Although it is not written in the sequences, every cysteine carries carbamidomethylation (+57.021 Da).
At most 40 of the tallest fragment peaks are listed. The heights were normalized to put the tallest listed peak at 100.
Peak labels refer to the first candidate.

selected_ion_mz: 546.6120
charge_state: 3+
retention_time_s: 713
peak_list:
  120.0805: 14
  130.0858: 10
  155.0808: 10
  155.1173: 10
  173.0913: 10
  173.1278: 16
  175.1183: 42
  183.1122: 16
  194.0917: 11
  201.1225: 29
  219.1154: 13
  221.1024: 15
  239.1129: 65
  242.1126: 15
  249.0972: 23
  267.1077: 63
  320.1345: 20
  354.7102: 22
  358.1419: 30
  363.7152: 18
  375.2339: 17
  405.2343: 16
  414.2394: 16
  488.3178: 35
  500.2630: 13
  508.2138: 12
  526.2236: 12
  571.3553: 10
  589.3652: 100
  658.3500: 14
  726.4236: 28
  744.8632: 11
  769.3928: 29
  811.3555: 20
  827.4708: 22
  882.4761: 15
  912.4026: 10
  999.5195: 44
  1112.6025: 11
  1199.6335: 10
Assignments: y5 (589.3652), a2 (239.1129), b2 (267.1077), y9 (999.5195), y1 (175.1183), y4 (488.3178), internal-SL (201.1225), y6 (726.4236), b2-H2O (249.0972), y6-H2O^2 (354.7102), y7 (827.4708), b3-H2O (320.1345), b8 (811.3555), y6^2 (363.7152), y3 (375.2339), internal-SL-CO (173.1278), internal-SL-H2O (183.1122), y7^2 (414.2394), y7-H2O^2 (405.2343), y9^2 (500.2630), b5 (526.2236), b5-H2O (508.2138), y10 (1112.6025), internal-AT (173.0913), b9 (912.4026), internal-AT-H2O (155.0808), y11 (1199.6335), y5-H2O (571.3553)
Possible sequences: {"HEATSLGDTHTLTVR": "99%"}
PTMs: none | Monoisotopic mass: 1636.8169 Da | Mass error: -1.7 ppm | Protein: Obscurin (Obscn, A2AAJ9) | Observed mass: 1636.814 Da | Residues whose order the peaks leave open: H1-E2, A3-T4, G7-D8, T13-V14

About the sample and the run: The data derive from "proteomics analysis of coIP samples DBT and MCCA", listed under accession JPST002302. Source species: Mus musculus. The sample: genotype: wild type; treatment: anti-MCCA antibody pull-down. Enzyme: trypsin. Instrument: Q Exactive (fragmentation by HCD).